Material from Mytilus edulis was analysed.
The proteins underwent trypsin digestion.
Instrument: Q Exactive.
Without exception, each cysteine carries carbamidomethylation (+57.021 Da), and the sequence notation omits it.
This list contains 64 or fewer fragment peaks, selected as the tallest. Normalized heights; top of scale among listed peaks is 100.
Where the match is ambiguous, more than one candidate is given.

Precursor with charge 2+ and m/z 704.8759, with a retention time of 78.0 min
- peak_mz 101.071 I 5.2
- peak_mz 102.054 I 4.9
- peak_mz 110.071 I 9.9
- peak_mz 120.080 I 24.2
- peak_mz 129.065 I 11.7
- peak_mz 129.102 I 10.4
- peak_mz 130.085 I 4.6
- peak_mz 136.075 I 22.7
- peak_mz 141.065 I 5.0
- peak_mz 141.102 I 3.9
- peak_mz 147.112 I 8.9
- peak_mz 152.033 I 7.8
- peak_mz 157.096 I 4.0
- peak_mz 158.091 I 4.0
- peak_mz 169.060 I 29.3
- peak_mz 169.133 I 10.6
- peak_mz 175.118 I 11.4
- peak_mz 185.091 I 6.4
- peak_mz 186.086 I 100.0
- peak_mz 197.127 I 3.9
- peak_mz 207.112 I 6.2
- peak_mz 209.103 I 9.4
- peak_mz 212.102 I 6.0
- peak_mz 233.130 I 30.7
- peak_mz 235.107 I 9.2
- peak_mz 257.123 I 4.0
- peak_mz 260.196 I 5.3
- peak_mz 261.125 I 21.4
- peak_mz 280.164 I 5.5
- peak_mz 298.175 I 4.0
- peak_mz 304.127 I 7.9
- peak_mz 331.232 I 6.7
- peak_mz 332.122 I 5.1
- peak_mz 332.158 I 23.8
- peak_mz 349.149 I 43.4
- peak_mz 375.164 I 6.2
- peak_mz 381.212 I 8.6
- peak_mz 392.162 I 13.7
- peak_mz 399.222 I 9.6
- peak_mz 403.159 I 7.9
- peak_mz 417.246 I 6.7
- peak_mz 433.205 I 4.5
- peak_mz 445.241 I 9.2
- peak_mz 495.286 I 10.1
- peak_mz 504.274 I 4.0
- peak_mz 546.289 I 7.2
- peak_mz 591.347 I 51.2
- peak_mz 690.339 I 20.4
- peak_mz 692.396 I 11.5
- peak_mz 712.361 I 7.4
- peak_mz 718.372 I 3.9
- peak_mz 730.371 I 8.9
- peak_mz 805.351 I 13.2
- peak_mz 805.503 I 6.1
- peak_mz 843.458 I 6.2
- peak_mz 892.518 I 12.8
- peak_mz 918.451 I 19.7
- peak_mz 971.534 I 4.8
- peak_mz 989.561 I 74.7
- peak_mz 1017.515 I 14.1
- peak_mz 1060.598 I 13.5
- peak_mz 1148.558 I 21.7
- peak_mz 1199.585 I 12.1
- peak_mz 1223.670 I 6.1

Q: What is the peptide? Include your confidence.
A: GQYAPSLTPYAIK
Confidence in the match: almost certain, 99%

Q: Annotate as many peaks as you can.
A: 147.112 = y1 +K, 260.196 = y2 +I, 331.232 = y3 +A, 591.347 = y5 +PY, 692.396 = y6 +T, 989.561 = y9 +PSL, 495.286 = y9 2+, 1060.598 = y10 +A, 1223.670 = y11 +Y, 186.086 = b2 +GQ, 349.149 = b3 +Y, 129.102 = y1-H2O, 130.085 = y1-NH3, 169.060 = b2-NH3, 332.122 = b3-NH3, 403.159 = b4-NH3, 158.091 = a2, 157.096 = internal-PS-CO, 185.091 = internal-PS, 207.112 = internal-YA-CO, 235.107 = internal-YA, 280.164 = internal-PSL-H2O, 298.175 = internal-PSL, 332.158 = internal-YAP, 399.222 = internal-PSLT, 433.205 = internal-TPYA, 445.241 = internal-PYAI, 101.071 = immonium Q, 136.075 = immonium Y

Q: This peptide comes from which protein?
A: Reverse transcriptase domain-containing protein (MEDL_15001, A0A8S3QXJ2), residues 625 to 637; number of other genes with the same peptide: 1.

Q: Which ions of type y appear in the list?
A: y1, y2, y3, y5, y6, y9, y10 and y11.

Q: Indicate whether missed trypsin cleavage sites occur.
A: There are none.

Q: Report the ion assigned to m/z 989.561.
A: The ion observed at m/z 989.561 is y9. It represents the last 9 residues (PSLTPYAIK), charge 1+.